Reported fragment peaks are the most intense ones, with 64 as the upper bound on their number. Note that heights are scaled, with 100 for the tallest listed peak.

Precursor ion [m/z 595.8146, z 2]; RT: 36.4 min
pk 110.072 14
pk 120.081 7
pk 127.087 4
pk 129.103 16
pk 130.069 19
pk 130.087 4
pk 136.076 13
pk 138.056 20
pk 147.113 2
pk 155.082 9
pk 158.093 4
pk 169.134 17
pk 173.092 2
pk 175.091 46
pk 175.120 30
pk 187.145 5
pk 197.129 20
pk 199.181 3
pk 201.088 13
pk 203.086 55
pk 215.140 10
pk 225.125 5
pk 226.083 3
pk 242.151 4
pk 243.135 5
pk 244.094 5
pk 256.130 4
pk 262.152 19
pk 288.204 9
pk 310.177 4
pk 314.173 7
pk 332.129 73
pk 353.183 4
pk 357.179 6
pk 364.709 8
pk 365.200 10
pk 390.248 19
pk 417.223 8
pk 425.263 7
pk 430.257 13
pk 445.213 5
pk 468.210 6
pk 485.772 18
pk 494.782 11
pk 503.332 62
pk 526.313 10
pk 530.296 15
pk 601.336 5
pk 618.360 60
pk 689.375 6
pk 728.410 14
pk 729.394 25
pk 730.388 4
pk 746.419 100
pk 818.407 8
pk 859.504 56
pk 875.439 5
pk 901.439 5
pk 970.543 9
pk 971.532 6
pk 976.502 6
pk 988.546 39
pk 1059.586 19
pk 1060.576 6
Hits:
* MAEIQDLKSR, probability 99%
Monoisotopic mass: 1189.6125 Da; Precursor error: +1.8 ppm; Protein match: THO complex subunit 5 (THOC5, Q13769); Taxon: Homo sapiens; Residues whose order the peaks leave open: none
Explained peaks:
  175.12 y1
  262.15 y2
  390.25 y3
  503.33 y4
  618.36 y5
  746.42 y6
  859.50 y7
  430.26 y7++
  988.55 y8
  494.78 y8++
  1059.59 y9
  530.30 y9++
  203.09 b2
  332.13 b3
  445.21 b4
  158.09 y1-NH3
  601.34 y5-NH3
  728.41 y6-H2O
  729.39 y6-NH3
  364.71 y6-H2O++
  365.20 y6-NH3++
  970.54 y8-H2O
  485.77 y8-H2O++
  175.09 a2
  173.09 internal AE-CO
  201.09 internal AE
  215.14 internal EI-CO
  225.13 internal EI-H2O
  242.15 internal IQ
  243.14 internal EI
  244.09 internal QD
  314.17 internal AEI
  357.18 internal IQD

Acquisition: The sample originates from Homo sapiens. The spectra were recorded with HCD fragmentation.